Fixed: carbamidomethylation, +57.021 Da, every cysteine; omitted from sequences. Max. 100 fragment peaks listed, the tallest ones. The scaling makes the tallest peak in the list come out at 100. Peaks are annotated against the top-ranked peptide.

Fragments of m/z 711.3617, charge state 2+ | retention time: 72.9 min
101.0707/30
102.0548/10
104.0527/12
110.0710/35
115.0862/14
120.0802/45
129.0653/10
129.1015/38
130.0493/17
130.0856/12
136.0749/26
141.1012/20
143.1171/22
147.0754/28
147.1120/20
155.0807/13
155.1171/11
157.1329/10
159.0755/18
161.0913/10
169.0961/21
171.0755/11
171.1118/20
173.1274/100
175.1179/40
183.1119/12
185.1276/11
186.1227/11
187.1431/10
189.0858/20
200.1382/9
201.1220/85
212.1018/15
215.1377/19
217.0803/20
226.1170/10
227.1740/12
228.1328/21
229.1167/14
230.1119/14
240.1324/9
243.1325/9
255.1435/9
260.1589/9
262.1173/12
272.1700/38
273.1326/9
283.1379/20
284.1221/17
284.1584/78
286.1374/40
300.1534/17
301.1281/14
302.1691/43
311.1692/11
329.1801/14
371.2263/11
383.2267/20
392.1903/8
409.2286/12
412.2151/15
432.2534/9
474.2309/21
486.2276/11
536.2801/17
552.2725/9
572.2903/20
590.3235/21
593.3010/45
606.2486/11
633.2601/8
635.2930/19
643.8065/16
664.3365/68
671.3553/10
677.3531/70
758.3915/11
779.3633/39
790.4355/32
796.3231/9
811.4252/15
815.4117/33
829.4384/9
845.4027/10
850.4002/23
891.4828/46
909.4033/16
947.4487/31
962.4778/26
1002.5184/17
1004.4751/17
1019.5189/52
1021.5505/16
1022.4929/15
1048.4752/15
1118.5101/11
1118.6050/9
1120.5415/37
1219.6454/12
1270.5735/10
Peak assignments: 175.12 y1 +R, 272.17 y2 +P, 409.23 y3 +H, 572.29 y4 +Y, 671.36 y5 +V, 758.39 y6 +S, 815.41 y7 +G, 962.48 y8 +F, 1120.54 y10 +TG, 189.09 b2 +TS, 302.17 b3 +I, 255.14 y2-NH3, 171.08 b2-H2O, 284.16 b3-H2O, 161.09 a2, 262.12 internal GFG, 110.07 imm. H, 120.08 imm. F, 136.07 imm. Y
Match: TSITGFGSVYHPR (firm, 99%)
Modifications: none
Formula: C64H96N18O19
Monoisotopic mass: 1420.7099 Da
Share of listed intensity explained: 24%
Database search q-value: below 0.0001
Source protein: Spermatogenesis-associated serine-rich protein 2-like (spats2, A0A671U430)
Protein positions: 351-363
Taxon: Sparus aurata
Residues whose order the peaks leave open: T1-S2, T4-G5
Probably co-isolated: SITVQTISGTGSLR, 2+, precursor 710.39. Ions: 201.12 b2, 432.25 y4, 590.32 y6, 677.35 y7, 790.44 y8, 891.48 y9, 1118.61 y11

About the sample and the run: The material is from Sparus aurata. Sample conditions: material: skin mucus; treatment: repeated net-handling. The peptides come from proteins digested with trypsin. Source instrument: Q Exactive.